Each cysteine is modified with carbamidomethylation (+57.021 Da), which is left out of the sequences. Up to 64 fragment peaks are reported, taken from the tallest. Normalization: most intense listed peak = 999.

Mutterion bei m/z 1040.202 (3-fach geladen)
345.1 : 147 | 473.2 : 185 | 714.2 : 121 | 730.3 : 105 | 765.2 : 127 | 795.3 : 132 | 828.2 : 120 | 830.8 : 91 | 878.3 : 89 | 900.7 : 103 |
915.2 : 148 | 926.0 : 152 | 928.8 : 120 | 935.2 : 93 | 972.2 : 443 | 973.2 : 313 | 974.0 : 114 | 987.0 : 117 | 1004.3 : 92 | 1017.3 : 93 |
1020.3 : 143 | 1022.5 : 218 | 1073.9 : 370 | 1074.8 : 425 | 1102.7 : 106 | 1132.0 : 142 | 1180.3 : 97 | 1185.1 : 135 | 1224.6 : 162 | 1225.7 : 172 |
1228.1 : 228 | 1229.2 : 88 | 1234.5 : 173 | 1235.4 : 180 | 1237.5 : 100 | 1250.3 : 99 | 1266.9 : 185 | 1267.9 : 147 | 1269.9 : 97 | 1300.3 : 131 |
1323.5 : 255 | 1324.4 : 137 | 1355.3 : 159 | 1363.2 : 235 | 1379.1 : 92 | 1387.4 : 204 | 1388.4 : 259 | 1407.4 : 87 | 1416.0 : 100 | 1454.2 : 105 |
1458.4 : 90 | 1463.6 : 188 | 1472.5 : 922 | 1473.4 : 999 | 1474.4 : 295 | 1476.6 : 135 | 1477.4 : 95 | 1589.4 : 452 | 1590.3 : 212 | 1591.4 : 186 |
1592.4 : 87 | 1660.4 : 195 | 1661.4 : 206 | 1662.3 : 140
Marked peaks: y3 345.1 | y4 473.2 | y6 714.2 | y15²⁺ 765.2 | y7 828.2 | b14²⁺ 830.8 | y17²⁺ 878.3 | b16-H2O²⁺ 900.7 | y8 915.2 | y18²⁺ 935.2 | y9 972.2 | y9 iso1 973.2 | b19²⁺ 1073.9 | b20²⁺ 1102.7 | y11 1185.1 | b10 1250.3 | b23²⁺ 1266.9 | y12 1300.3 | b24²⁺ 1323.5 | b25²⁺ 1387.4 | b26²⁺ 1416.0 | y14 or b12-H2O 1458.4 | b27-H2O²⁺ 1463.6 | b27²⁺ 1472.5 | b12 1476.6 | b13 1589.4 | b13 iso1 1590.3
Top candidate: LCQLLDEYSQILIASADNVGSNQLQGIR
Reliability: 0.90
Modified residues: only the fixed ones; Chemical formula: C133H220N38O46S; Calculated monoisotopic mass: 3117.5765 Da; Bonds covered: 16 of 27; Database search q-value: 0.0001; Order not fixed by the main ion series: L1-Q10, S15-A16, N18-V19

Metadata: The peptides result from digestion with trypsin. How were the ions fragmented? By CID. Expect fragment mass errors of up to 0.5 m/z.